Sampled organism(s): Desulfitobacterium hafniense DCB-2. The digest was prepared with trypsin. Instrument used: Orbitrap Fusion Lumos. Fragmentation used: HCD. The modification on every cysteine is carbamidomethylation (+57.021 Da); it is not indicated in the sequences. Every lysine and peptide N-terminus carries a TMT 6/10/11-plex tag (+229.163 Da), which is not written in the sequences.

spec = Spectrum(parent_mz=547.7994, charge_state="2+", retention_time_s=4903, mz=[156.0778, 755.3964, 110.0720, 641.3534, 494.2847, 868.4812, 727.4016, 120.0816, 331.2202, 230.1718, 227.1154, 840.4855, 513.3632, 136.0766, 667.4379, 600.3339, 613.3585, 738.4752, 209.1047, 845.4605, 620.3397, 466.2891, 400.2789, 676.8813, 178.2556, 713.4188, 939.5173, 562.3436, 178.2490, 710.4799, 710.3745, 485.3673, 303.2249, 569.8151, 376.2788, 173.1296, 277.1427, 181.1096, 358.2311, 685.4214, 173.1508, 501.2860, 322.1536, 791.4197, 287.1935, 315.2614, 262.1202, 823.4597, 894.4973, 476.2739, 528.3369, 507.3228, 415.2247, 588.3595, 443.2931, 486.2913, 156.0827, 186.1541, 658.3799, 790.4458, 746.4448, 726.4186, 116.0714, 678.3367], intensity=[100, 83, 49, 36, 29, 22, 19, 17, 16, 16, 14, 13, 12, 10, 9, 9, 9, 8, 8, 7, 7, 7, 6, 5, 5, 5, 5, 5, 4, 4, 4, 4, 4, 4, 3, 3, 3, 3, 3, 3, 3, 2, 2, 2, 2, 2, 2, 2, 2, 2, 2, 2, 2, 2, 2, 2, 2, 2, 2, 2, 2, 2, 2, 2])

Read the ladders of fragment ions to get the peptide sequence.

The precursor ion at m/z 547.7994 carries charge 2+, so its neutral mass is 1093.584 Da.

b ladder, read from the N-terminal end, beginning with a proton (1.007):
b1 331.2202: +330.2129 = T with the terminal +229.16
b2 494.2847: +163.0645 = Y
b3 641.3534: +147.0687 = F
b4 755.3964: +114.0430 = N
b5 868.4812: +113.0848 = L/I
b6 939.5173: +71.0361 = A
From: last b ion; to: whole peptide (MH+ - H2O); difference: 137.06 = H

Sequence matched: TYFNLAH (theoretical mass 1093.576 Da). The ladders do not distinguish L from I.

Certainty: confident, 98%
Interpreted peaks: 156.08 y1, 755.40 b4, 110.07 immonium H, 641.35 b3, 494.28 b2, 868.48 b5, 727.40 a4, 120.08 immonium F, 331.22 b1, 230.17 tag ion, 227.12 y2, 840.49 a5, 136.08 immonium Y, 613.36 a3, 209.10 y2-H2O, 466.29 a2, 939.52 b6, 303.22 a1, 262.12 internal FN, 476.27 b2-H2O